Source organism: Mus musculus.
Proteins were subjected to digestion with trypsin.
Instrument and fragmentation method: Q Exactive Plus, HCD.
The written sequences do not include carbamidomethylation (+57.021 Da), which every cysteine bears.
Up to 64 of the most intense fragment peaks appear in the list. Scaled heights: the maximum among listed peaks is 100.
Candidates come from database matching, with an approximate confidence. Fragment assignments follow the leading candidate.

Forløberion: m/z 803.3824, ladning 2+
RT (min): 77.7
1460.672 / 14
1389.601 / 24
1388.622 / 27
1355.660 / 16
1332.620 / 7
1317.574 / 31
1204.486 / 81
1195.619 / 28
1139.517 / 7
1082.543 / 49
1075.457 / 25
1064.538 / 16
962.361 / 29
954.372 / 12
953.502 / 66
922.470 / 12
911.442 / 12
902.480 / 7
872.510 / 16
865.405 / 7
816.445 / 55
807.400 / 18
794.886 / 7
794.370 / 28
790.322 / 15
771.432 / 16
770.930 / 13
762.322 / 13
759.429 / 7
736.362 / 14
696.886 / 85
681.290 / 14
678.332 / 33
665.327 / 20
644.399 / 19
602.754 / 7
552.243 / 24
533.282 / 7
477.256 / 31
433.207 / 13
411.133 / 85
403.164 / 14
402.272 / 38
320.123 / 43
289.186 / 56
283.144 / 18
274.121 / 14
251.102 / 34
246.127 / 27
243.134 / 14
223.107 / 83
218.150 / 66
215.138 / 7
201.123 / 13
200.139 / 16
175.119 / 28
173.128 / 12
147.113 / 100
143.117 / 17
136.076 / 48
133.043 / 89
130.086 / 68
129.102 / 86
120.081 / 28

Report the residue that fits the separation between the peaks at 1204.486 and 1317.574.
Delta = 113.088; match: leucine or isoleucine (L/I) (residue mass 113.084).

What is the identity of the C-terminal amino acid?
The residue is lysine (K).

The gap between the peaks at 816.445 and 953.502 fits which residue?
Gap 137.057: histidine (H), residue mass 137.059.

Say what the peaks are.
147.113 y1 +K, 218.150 y2 +A, 289.186 y3 +A, 402.272 y4 +L, 644.399 y6 +LE, 759.429 y7 +D, 816.445 y8 +G, 953.502 y9 +H, 477.256 y9 2+, 1082.543 y10 +E, 1195.619 y11 +I, 1355.660 y12 +C, 678.332 y12 2+, 251.102 b2 +SY, 411.133 b3 +C, 790.322 b6 +IEH, 962.361 b8 +GD, 1075.457 b9 +L, 1204.486 b10 +E, 602.754 b10 2+, 1317.574 b11 +L, 1388.622 b12 +A, 129.102 y1-H2O, 130.086 y1-NH3, 200.139 y2-H2O, 201.123 y2-NH3, 1064.538 y10-H2O, 223.107 a2, 762.322 a6, 794.370 parent-H2O 2+, 215.138 int. IE-CO, 243.134 int. IE, 246.127 int. CI-CO, 274.121 int. CI, 403.164 int. CIE, 133.043 imm. C(cam), 136.076 imm. Y

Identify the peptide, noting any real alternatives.
* SYCIEHGDLELAAK (99%)

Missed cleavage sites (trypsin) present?
Zero missed sites.

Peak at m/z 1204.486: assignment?
The peak at m/z 1204.486 is b10: the first 10 residues (SYCIEHGDLE), charge 1+.

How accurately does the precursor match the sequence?
The deviation from the calculated m/z of 803.3825 is -0.1 ppm.

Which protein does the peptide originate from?
MICOS complex subunit Mic60 (Immt, Q8CAQ8), residues 694 to 707.